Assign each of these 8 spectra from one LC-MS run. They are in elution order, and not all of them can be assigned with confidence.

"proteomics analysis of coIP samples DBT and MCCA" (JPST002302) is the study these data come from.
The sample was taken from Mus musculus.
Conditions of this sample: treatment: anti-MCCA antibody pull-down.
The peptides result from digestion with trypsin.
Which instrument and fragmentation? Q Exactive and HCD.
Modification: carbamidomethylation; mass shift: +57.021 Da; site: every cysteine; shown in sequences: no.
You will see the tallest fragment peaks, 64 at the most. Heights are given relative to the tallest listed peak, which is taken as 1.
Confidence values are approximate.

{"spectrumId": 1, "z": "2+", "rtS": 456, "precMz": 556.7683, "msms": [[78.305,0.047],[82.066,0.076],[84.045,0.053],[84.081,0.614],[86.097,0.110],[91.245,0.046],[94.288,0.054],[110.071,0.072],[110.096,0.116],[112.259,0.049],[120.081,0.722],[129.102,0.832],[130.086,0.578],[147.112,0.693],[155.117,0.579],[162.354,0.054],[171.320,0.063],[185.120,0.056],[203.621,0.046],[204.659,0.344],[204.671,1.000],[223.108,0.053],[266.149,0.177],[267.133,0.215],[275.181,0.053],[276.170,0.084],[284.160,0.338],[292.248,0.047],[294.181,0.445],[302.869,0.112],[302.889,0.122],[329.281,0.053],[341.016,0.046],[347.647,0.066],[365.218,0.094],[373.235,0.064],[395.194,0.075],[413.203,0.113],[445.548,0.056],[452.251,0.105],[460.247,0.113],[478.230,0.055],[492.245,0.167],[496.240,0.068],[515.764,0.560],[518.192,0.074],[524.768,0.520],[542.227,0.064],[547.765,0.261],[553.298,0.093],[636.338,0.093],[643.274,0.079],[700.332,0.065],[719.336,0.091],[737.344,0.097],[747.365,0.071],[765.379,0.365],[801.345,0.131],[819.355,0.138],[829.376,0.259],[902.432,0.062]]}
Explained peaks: 129.102 = y1-H2O, 120.081 = immonium F, 147.112 = y1, 84.081 = immonium K-NH3, 130.086 = y1-NH3, 524.768 = precursor-CH4SO²⁺, 294.181 = y2, 765.379 = y7-CH4SO, 284.160 = b2, 547.765 = precursor-H2O²⁺, 829.376 = y7, 267.133 = b2-NH3, 266.149 = b2-H2O, 819.355 = b7, 801.345 = b7-H2O, 413.203 = b3, 452.251 = y4, 365.218 = y3, 553.298 = y5, 636.338 = y6-CH4SO, 276.170 = y2-H2O, 643.274 = b5-H2O, 395.194 = b3-H2O, 496.240 = b4-CH4SO, 700.332 = y6, 542.227 = b4-H2O, 84.045 = immonium E-H2O
Call: (+26)-EKEM(ox)TSAFK
Estimated confidence: probable
Protein match: Methylcrotonoyl-CoA carboxylase subunit alpha, mitochondrial (Mccc1, Q99MR8); Species: Mus musculus

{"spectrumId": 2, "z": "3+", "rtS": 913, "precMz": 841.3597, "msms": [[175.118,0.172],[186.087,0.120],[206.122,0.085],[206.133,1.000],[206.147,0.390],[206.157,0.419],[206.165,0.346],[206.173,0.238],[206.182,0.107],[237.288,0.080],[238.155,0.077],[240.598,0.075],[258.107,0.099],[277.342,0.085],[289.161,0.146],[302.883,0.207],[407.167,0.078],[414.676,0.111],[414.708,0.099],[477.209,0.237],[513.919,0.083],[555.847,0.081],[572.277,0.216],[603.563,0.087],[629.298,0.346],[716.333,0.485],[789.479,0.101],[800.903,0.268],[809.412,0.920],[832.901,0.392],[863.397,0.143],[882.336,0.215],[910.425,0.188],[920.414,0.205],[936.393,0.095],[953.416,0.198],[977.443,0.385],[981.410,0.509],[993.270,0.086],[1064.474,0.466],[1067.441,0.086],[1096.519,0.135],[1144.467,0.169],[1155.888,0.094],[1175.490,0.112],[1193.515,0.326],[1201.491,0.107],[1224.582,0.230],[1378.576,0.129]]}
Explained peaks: 981.410 = b9, 716.333 = y7, 1064.474 = y11, 977.443 = y10, 629.298 = y6, 1193.515 = y12, 572.277 = y5, 882.336 = b8, 920.414 = y9, 953.416 = a9, 175.118 = y1, 1144.467 = b10, 289.161 = y2, 863.397 = y8, 1201.491 = b11, 407.167 = b3
Call: (+26)-QDHPSSM(ox)GVYGQESGGFSGPGENR
Estimated confidence: favoured

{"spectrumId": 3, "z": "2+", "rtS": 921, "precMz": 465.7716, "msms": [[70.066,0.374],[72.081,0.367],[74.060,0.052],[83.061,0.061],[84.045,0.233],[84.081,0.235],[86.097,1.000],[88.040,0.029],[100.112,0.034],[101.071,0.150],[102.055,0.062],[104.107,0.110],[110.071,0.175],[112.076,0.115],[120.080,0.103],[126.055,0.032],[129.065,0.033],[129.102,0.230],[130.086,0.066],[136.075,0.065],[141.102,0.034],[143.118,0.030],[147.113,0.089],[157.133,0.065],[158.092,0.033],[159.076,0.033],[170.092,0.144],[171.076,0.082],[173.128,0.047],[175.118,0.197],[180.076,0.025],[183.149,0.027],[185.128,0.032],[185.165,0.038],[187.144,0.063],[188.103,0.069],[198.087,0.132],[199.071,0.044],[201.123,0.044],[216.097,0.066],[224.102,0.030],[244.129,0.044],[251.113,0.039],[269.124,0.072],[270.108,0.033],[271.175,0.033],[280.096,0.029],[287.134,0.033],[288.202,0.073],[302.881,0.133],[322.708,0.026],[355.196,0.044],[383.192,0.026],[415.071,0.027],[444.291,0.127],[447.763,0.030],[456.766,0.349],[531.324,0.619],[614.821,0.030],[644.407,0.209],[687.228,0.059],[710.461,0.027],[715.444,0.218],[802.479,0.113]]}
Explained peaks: 86.097 = immonium L/I, 531.324 = y4, 456.766 = precursor-H2O²⁺, 84.045 = immonium Q-NH3, 715.444 = y6, 644.407 = y5, 175.118 = y1, 101.071 = a1, 198.087 = b2-H2O, 444.291 = y3, 802.479 = y7, 288.202 = y2, 269.124 = b3-H2O, 188.103 = a2, 216.097 = b2, 157.133 = internal AL-CO, 173.128 = internal LS-CO, 201.123 = internal LS, 244.129 = internal SK(fo), 199.071 = b2-NH3, 271.175 = y2-NH3, 287.134 = b3, 159.076 = internal SA, 270.108 = b3-NH3, 158.092 = y1-NH3, 185.128 = internal AL, 322.708 = y5²⁺, 383.192 = b4-NH3
Call: QSALSK(fo)LR
Estimated confidence: probable
Molecular formula: C39H71N13O13; Protein match: Methylcrotonoyl-CoA carboxylase subunit alpha, mitochondrial (Mccc1, Q99MR8); Species: Mus musculus

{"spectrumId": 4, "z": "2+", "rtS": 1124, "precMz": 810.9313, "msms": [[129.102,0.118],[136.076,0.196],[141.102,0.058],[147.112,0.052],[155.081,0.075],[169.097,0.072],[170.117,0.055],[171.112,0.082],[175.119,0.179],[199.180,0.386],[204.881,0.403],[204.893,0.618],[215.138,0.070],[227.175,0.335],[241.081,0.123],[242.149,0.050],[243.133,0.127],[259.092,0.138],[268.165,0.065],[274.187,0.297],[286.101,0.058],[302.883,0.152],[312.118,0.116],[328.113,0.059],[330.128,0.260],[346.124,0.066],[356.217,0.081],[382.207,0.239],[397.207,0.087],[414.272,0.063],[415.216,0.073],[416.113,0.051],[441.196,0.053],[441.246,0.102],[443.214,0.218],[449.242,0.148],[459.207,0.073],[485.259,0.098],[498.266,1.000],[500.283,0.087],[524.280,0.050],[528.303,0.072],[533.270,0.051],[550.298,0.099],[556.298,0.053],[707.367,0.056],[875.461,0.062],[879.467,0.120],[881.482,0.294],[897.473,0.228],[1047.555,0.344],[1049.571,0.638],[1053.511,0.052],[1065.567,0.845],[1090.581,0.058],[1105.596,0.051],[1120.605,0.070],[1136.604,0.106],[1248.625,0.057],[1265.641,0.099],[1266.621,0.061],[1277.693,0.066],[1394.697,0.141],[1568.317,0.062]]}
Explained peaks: 1065.567 = y10, 199.180 = a2, 1047.555 = y10-H2O, 227.175 = b2, 274.187 = y2, 330.128 = internal EEA, 382.207 = internal GINP, 897.473 = y8, 443.214 = internal IEEA, 175.119 = y1, 449.242 = y8²⁺, 1394.697 = y13, 879.467 = y8-H2O, 312.118 = internal EEA-H2O, 1136.604 = y11, 1265.641 = y12, 485.259 = b4, 500.283 = y4, 356.217 = b3, 528.303 = a5, 1248.625 = y12-NH3, 556.298 = b5, 524.280 = y10-H2O²⁺
Call: IIEEAPAP(ox)GINPEVR
Estimated confidence: favoured

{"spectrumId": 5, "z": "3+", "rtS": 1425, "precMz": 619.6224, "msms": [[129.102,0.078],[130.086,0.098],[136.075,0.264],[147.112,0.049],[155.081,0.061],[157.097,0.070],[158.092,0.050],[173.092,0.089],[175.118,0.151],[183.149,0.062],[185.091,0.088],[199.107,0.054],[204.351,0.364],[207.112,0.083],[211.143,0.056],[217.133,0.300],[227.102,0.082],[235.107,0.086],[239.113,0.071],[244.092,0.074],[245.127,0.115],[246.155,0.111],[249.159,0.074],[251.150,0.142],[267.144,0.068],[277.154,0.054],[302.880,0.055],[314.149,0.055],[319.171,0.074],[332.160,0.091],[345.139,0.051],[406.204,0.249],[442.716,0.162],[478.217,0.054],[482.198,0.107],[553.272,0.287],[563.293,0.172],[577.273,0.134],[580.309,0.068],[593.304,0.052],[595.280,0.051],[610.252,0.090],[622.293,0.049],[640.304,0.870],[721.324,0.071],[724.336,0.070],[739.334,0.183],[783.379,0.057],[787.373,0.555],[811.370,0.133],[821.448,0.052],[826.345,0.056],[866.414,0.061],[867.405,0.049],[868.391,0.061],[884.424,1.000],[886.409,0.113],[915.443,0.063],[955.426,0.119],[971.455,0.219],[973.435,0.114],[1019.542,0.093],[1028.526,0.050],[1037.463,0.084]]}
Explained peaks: 884.424 = y8, 640.304 = y6, 787.373 = y7, 217.133 = internal PF-CO, 553.272 = y5, 406.204 = y4, 971.455 = y9, 739.334 = b6, 442.716 = y8²⁺, 175.118 = y1, 955.426 = b8-H2O, 245.127 = internal PF, 973.435 = b8, 886.409 = b7, 332.160 = internal FSP, 185.091 = internal SP, 235.107 = internal FS, 207.112 = internal FS-CO, 244.092 = internal QD, 319.171 = y3, 721.324 = b6-H2O, 157.097 = internal SP-CO, 267.144 = b2, 868.391 = b7-H2O, 866.414 = y8-H2O, 314.149 = internal FSP-H2O, 478.217 = b8-H2O²⁺, 345.139 = internal TQD, 158.092 = y1-NH3, 622.293 = y6-H2O, 867.405 = y8-NH3
Call: LH(ox)TQDQFSPFSFSSGR
Estimated confidence: outside chance

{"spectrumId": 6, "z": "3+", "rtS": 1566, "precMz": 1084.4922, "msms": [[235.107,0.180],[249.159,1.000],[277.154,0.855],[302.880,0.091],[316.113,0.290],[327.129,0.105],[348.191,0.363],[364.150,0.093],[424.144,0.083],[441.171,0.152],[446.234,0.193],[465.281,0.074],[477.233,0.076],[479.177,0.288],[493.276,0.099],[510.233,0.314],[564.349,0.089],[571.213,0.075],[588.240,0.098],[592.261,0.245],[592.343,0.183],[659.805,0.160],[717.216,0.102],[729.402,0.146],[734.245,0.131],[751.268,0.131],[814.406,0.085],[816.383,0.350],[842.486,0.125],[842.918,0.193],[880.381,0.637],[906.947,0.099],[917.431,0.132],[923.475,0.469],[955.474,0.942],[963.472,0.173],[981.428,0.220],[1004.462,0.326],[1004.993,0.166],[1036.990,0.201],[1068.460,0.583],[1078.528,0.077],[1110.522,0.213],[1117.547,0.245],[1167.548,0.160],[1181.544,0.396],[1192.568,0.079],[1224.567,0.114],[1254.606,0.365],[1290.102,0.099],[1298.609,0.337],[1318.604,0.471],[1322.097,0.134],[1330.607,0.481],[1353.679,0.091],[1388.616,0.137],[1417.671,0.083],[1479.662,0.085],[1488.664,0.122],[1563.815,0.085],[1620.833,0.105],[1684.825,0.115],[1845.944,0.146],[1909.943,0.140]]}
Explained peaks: 249.159 = a2, 955.474 = y19²⁺, 277.154 = b2, 880.381 = y8, 1068.460 = y10, 1330.607 = y25²⁺, 1318.604 = y12, 923.475 = y19-CH4SO²⁺, 1181.544 = y11, 1254.606 = y12-CH4SO, 348.191 = b3, 816.383 = y8-CH4SO, 1298.609 = y25-CH4SO²⁺, 1004.462 = y10-CH4SO, 510.233 = y4, 316.113 = internal AED, 479.177 = internal YAED, 592.261 = b5, 1117.547 = y11-CH4SO, 981.428 = y9, 1110.522 = y21²⁺, 1036.990 = y20²⁺, 842.918 = y16²⁺, 446.234 = y4-CH4SO, 235.107 = internal YA, 1004.993 = y20-CH4SO²⁺, 659.805 = y12²⁺, 1167.548 = y22²⁺, 441.171 = internal PDNN, 1845.944 = y19-CH4SO, 1909.943 = y19, 1322.097 = y25-NH3²⁺, 917.431 = y9-CH4SO, 751.268 = internal PDNNFM(diox), 1488.664 = b28²⁺, 1684.825 = y16, 1224.567 = y23²⁺, 1620.833 = y16-CH4SO, 327.129 = internal PDN, 906.947 = y18²⁺, 493.276 = internal PGAGPL, 588.240 = internal PDNNF, 364.150 = internal YAE, 1353.679 = y13-CH4SO, 814.406 = y15²⁺, 1563.815 = y15-CH4SO, 1417.671 = y13, 1192.568 = y23-CH4SO²⁺, 1078.528 = y21-CH4SO²⁺, 477.233 = b4
Call: IYAEDPDNNFM(diox)PGAGPLVHLSTPSADM(ox)STR
Estimated confidence: probable
Molecular formula: C138H211N37O50S2; Protein match: Methylcrotonoyl-CoA carboxylase subunit alpha, mitochondrial (Mccc1, Q99MR8); Species: Mus musculus

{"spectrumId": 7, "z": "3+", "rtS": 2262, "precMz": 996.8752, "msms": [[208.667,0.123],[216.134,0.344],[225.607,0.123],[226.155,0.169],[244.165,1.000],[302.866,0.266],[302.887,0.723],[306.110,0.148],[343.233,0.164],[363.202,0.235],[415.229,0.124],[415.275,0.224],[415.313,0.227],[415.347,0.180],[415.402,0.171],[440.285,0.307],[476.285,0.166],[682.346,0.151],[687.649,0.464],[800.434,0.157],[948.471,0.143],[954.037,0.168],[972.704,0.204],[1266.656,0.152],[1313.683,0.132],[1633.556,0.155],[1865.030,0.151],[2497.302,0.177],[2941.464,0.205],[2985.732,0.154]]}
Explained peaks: 244.165 = y2, 216.134 = b2, 440.285 = y4, 363.202 = b3, 226.155 = y2-H2O, 476.285 = b4, 343.233 = y3, 1313.683 = b24-H2O²⁺
Call: SKFILLDNTVHLFSM(ox)EGSIEVGIPVPK via the M+2 peak
Estimated confidence: uncertain

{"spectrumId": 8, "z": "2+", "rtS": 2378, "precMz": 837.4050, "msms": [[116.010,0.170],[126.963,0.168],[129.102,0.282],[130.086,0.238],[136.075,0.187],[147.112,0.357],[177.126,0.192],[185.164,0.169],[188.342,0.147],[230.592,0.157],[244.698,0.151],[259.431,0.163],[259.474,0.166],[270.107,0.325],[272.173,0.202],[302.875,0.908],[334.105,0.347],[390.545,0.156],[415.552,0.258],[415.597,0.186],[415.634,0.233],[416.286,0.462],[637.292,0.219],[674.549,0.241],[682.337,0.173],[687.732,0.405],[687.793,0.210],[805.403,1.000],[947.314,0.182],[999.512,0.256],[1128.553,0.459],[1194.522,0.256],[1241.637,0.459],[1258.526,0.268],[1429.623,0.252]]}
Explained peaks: 805.403 = precursor-CH4SO²⁺, 416.286 = y4, 1128.553 = y10, 1241.637 = y11, 147.112 = y1, 334.105 = b3, 270.107 = b3-CH4SO, 129.102 = y1-H2O, 1258.526 = b11, 1194.522 = b11-CH4SO, 999.512 = y9, 130.086 = y1-NH3, 682.337 = y6
Call: ADM(ox)VIEAVFEDLGVK, carrying a sodium ion in place of a proton (+21.982 Da) at an undetermined site
Estimated confidence: probable
Protein match: Trifunctional enzyme subunit alpha, mitochondrial (Hadha, Q8BMS1); Species: Mus musculus